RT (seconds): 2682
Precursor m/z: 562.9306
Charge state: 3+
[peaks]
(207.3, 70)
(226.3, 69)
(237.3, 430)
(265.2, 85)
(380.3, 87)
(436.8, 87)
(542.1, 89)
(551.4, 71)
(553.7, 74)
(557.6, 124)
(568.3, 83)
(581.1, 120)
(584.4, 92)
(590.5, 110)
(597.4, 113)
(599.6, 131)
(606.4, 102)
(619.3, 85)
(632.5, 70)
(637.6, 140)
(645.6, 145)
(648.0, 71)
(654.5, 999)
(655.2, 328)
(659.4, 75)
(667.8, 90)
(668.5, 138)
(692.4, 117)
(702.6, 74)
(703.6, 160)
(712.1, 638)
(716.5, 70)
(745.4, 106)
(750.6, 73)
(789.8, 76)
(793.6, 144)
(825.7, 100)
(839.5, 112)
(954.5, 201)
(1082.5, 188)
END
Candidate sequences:
#1 TYDPQKDFEEMRK - very strong, 99%
Formula: C73H111N19O25S | Calculated monoisotopic mass: 1685.7719 Da | Precursor mass error: -1.2 ppm | Bonds covered: 7 of 12 | From protein: Cytochrome c oxidase subunit 6C (COX6C, A0ABM5GCA5) | Location: 54-66 | Organism: Pogona vitticeps | Neutral mass: 1685.770 Da | Residues the ladder does not order: P4-Q5, E9-K13
Peaks accounted for:
692.4 → y5
839.5 → y6
954.5 → y7
1082.5 → y8
542.1 → y8++
654.5 → y10++
436.8 → y10+++
712.1 → y11++
793.6 → y12++
265.2 → b2
380.3 → b3
645.6 → y10-H2O++
716.5 → b6-NH3
237.3 → a2

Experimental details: This one is from Pogona vitticeps. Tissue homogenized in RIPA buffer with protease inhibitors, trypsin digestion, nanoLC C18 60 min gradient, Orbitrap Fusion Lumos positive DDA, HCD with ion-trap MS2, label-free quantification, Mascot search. Proteins were cut into peptides with trypsin. Analysis was carried out on Orbitrap Fusion Lumos. Expect fragment mass errors of up to 0.5 m/z.